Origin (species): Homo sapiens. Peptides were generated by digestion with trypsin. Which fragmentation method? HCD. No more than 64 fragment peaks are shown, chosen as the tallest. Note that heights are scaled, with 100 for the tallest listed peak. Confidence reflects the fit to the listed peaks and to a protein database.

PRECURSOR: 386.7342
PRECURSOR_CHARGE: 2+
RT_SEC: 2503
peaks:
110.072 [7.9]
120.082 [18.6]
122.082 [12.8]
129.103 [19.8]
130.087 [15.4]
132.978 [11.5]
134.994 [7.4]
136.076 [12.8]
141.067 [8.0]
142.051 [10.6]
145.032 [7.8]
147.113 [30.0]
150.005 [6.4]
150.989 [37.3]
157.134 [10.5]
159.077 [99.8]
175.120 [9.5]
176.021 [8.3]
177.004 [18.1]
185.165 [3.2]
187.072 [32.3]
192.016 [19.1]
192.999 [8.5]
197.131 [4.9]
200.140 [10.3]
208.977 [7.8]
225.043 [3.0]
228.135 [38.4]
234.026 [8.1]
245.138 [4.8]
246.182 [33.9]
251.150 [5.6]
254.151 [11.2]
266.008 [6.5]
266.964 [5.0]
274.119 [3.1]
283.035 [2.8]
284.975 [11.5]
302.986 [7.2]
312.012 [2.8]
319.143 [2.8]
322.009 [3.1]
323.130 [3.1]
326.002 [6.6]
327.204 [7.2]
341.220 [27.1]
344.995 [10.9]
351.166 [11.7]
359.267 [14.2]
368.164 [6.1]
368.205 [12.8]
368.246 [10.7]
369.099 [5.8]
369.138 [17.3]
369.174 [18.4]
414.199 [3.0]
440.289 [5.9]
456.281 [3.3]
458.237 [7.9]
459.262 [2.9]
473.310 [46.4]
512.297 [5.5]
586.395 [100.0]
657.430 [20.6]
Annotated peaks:
- 147.113: y1 +K
- 246.182: y2 +V
- 359.267: y3 +I
- 473.310: y4 +N
- 586.395: y5 +L
- 657.430: y6 +A
- 187.072: b2 +N(deam)A
- 414.199: b4 +LN
- 129.103: y1-H2O
- 130.087: y1-NH3
- 456.281: y4-NH3
- 159.077: a2
- 200.140: int. LN-CO
- 228.135: int. LN
- 327.204: int. NIV
- 341.220: int. LNI
- 440.289: int. LNIV
Rank 1: N(deam)ALNIVK
Est. probability: 99%
Close rivals: none
PTMs: deamidation on N1
Formula: C34H61N9O11
Error: +6.2 ppm
Intensity explained: 54%
Protein match: C-Jun-amino-terminal kinase-interacting protein 4 (SPAG9, O60271)
Residues: 425-431
Organism: Homo sapiens
Order not fixed by the main ion series: none